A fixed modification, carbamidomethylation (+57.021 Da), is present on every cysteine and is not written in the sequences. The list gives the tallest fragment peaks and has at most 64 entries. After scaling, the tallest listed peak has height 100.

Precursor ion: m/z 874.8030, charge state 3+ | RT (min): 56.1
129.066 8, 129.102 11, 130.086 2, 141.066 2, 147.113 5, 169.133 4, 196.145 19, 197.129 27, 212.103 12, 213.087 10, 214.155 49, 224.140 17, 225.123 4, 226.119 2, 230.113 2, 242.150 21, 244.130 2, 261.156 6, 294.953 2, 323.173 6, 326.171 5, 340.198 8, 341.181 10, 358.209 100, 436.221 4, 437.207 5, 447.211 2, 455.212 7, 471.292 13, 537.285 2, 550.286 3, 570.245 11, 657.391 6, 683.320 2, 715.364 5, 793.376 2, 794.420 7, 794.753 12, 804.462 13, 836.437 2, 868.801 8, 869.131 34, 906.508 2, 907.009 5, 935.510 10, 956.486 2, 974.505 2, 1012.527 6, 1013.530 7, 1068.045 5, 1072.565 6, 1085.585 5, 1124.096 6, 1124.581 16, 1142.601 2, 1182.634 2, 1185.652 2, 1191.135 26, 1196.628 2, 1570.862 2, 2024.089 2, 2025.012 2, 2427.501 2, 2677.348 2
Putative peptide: QLPDLEDLKKQELHMFSVIPNK
Confidence: almost certain
Mods: none
Formula: C118H192N30O35S
Theoretical neutral mass: 2621.3887 Da
Share of listed intensity explained: 80%
Backbone bonds with an ion: 13 of 21
From protein: Carbohydrate sulfotransferase 15 (CHST15, Q7LFX5)
Precursor neutral mass: 2621.387 Da
Marked peaks:
129.066 8 = ?, 129.102 11 = y1-H2O, 130.086 2 = y1-NH3, 141.066 2 = ?, 147.113 5 = y1, 169.133 4 = ?, 196.145 19 = ?, 197.129 27 = ?, 212.103 12 = PN internal, 213.087 10 = PD internal, 214.155 49 = a2, 224.140 17 = b2-H2O, 225.123 4 = b2-NH3, 226.119 2 = ?, 230.113 2 = ?, 242.150 21 = b2, 244.130 2 = y2-NH3, 261.156 6 = y2, 294.953 2 = ?, 323.173 6 = ?, 326.171 5 = LPD internal, 340.198 8 = y3-H2O, 341.181 10 = y3-NH3, 358.209 100 = y3, 436.221 4 = b4-H2O, 437.207 5 = b4-NH3, 447.211 2 = ?, 455.212 7 = PDLE internal, 471.292 13 = y4, 537.285 2 = ?, 550.286 3 = b5-NH3, 570.245 11 = PDLED internal, 657.391 6 = y6, 683.320 2 = ?, 715.364 5 = ?, 793.376 2 = b7-H2O, 794.420 7 = y20³⁺, 794.753 12 = y20³⁺ M+1, 804.462 13 = y7, 836.437 2 = ?, 868.801 8 = prec-H2O³⁺, 869.131 34 = prec-NH3³⁺, 906.508 2 = y15²⁺, 907.009 5 = ?, 935.510 10 = y8, 956.486 2 = ?, 974.505 2 = b16-H2O²⁺, 1012.527 6 = ?, 1013.530 7 = ?, 1068.045 5 = b18-NH3²⁺, 1072.565 6 = y9, 1085.585 5 = ?, 1124.096 6 = b19-H2O²⁺, 1124.581 16 = b19-NH3²⁺, 1142.601 2 = y19²⁺, 1182.634 2 = y20-NH3²⁺, 1185.652 2 = y10, 1191.135 26 = y20²⁺, 1196.628 2 = ?, 1570.862 2 = y13, 2024.089 2 = ?, 2025.012 2 = ?, 2427.501 2 = ?, 2677.348 2 = ?

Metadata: The sample was prepared from Homo sapiens. Protein digestion was performed with trypsin. Fragmentation method: HCD.